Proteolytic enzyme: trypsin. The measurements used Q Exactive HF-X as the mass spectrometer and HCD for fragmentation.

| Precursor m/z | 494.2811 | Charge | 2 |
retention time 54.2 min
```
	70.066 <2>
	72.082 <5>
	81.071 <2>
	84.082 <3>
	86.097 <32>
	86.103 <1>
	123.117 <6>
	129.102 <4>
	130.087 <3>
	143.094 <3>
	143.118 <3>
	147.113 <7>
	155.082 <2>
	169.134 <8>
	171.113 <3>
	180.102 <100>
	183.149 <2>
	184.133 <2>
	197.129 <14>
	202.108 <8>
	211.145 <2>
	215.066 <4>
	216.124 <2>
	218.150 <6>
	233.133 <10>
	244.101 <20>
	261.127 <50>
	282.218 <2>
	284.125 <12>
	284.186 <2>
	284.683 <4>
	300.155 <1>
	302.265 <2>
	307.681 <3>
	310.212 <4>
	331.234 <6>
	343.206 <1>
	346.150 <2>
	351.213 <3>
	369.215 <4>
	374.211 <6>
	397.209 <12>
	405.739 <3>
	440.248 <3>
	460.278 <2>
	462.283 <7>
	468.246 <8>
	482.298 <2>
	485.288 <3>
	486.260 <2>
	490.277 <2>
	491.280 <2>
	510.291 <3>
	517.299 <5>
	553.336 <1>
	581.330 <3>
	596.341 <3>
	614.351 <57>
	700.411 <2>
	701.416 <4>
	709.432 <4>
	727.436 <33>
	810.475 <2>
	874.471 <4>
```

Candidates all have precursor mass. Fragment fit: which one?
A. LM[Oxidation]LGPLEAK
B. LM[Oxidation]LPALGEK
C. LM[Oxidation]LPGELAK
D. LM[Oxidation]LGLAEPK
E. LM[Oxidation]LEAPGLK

Answer C: LM[Oxidation]LPGELAK. Matched fragment ions of the b and y series: 9 for A, 8 for B, 11 for C, 7 for D and 7 for E.

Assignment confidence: 99%
Peak labels:
614.351	y6
261.127	b2
727.436	y7
86.097	immonium L/I
197.129	b2-CH4SO
284.125	int(PGE)
397.209	int(LPGE)
233.133	a2
468.246	int(PGELA)
147.113	y1
462.283	precursor-CH4SO^2+
331.234	y3
218.150	y2
374.211	b3
517.299	y5
129.102	y1-H2O
709.432	y7-H2O
874.471	y8
310.212	b3-CH4SO
307.681	y6^2+
130.087	y1-NH3
84.082	immonium K-NH3
596.341	y6-H2O
70.066	immonium P
810.475	y8-CH4SO
155.082	int(PG)
183.149	int(LP-CO)
460.278	y4
211.145	int(LP)
300.155	int(GEL)